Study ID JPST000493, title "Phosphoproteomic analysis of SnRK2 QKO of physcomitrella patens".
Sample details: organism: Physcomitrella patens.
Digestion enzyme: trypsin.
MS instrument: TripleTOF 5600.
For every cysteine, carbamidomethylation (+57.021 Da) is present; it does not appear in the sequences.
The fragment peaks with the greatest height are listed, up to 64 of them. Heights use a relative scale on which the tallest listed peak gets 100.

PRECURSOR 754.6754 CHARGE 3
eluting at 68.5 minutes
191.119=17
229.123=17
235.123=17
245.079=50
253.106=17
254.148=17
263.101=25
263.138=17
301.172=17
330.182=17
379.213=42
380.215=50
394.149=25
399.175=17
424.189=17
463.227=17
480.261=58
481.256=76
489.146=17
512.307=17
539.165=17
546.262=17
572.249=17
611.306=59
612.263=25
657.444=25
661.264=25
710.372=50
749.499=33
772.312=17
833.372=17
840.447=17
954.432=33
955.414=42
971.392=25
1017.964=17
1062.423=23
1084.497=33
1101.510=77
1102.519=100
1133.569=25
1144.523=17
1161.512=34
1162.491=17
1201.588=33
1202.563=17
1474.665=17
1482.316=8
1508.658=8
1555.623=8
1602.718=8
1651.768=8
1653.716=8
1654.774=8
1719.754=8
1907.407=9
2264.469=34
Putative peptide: DLTSEDGACLVFDEVMTGFR (confidence 0.90)
Modifications: only the fixed ones; Formula: C96H148N24O35S2; Calculated mass: 2260.9980 Da; Matched intensity: 38%; Cleavages seen: 9 of 19; Measured neutral mass: 2261.004 Da; Residues whose order the peaks leave open: D1-L2, T3-D6, G7-L10, D13-E14, G18-R20
Explained peaks: b2 at 229.12 | y3 at 379.21 | y4-NH3 at 463.23 | y4 at 480.26 | y5 at 611.31 | b6 at 661.26 | y6 at 710.37 | y8 at 954.43 | b10 at 1062.42 | y9-NH3 at 1084.50 | y9 at 1101.51 | y9 13C at 1102.52 | b11 at 1161.51